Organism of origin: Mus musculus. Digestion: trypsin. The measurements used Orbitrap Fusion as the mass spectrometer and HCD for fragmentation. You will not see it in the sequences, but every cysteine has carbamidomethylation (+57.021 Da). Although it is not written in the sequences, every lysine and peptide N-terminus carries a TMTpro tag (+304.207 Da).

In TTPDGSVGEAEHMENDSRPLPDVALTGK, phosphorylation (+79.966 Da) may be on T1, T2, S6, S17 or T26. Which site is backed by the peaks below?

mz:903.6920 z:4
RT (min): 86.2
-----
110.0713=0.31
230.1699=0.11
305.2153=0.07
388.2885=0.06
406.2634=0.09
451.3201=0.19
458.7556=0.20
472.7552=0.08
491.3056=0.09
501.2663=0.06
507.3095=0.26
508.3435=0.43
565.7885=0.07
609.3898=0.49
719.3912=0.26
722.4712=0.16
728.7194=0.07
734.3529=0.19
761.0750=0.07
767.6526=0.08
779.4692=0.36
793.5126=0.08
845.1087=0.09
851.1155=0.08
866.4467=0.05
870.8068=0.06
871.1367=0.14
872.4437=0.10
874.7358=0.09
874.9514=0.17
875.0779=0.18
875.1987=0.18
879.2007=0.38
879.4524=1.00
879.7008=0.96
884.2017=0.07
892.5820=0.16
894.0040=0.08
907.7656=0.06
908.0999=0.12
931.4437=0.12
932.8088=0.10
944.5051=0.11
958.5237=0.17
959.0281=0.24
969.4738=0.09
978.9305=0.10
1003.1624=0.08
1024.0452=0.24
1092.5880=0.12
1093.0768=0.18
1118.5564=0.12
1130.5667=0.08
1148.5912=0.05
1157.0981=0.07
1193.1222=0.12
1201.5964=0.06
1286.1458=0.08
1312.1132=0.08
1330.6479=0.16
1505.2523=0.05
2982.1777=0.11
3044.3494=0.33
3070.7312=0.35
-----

site: S6 | peptide: TTPDGS(ph)VGEAEHMENDSRPLPDVALTGK. The signal assigned to b2 at 507.3095 and b4 at 719.3912 is compatible with S6 and not with T2. Fits S6, not T1: b1 at 406.2634, b2 at 507.3095 and b4 at 719.3912. Ion(s) y12^2 at 779.4692, y15^2 at 958.5237 and y16^2 at 1024.0452: match for S6, no match for S17.

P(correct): 0.99
Annotated peaks: 451.3201 y1, 508.3435 y2, 609.3898 y3, 722.4712 y4, 793.5126 y5, 892.5820 y6, 779.4692 y12^2, 894.0040 y14^2, 958.5237 y15^2, 1024.0452 y16^2, 728.7194 y17^3, 1157.0981 y18^2, 406.2634 b1, 507.3095 b2, 719.3912 b4, 1148.5912 y18-NH3^2, 944.5051 b7-H3PO4, 1130.5667 b9-H3PO4, 1201.5964 b10-H3PO4, 1330.6479 b11-H3PO4, 734.3529 b12-H3PO4^2, 978.9305 b16-H3PO4^2, 879.2007 parent-H3PO4^4, 110.0713 Imm-H, 305.2153 cleaved tag, 879.4524 parent-H3PO4^4+i, 879.7008 parent-H3PO4^4+2i, 959.0281 y15^2+i